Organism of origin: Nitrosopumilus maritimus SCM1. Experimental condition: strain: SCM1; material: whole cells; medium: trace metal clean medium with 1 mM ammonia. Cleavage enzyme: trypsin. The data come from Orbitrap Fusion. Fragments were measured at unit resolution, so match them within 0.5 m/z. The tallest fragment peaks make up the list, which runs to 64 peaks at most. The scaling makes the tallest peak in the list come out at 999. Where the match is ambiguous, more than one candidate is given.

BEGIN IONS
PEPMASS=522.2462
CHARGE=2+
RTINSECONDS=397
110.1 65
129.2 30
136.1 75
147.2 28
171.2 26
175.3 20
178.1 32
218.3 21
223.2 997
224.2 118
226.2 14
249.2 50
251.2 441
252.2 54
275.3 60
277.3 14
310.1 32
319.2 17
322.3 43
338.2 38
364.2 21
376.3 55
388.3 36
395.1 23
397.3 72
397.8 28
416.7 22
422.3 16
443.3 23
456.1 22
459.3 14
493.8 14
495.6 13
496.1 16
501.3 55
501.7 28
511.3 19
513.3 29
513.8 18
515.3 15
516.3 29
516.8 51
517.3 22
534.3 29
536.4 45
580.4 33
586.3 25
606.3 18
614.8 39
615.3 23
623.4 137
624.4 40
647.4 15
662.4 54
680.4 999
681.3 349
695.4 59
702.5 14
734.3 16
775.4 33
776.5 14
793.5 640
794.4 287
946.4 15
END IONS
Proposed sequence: SYIGSC[+57.0215]TGAK (confidence 99%)
Mods: carbamidomethylation on C6
Monoisotopic mass: 1042.4753 Da
Explained intensity: 77%
Bonds covered: 8 of 9
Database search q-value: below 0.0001
Precursor neutral mass: 1042.478 Da
Residues the ladder does not order: S1-Y2
Ion assignments:
129.2	y1-H2O
136.1	immonium Y
147.2	y1
218.3	y2
223.2	a2
251.2	b2
275.3	y3
364.2	b3
376.3	y4
397.3	y8++
513.3	parent-H2O++
536.4	y5
623.4	y6
624.4	y6 isotope
662.4	y7-H2O
680.4	y7
681.3	y7 isotope
775.4	y8-H2O
793.5	y8
794.4	y8 isotope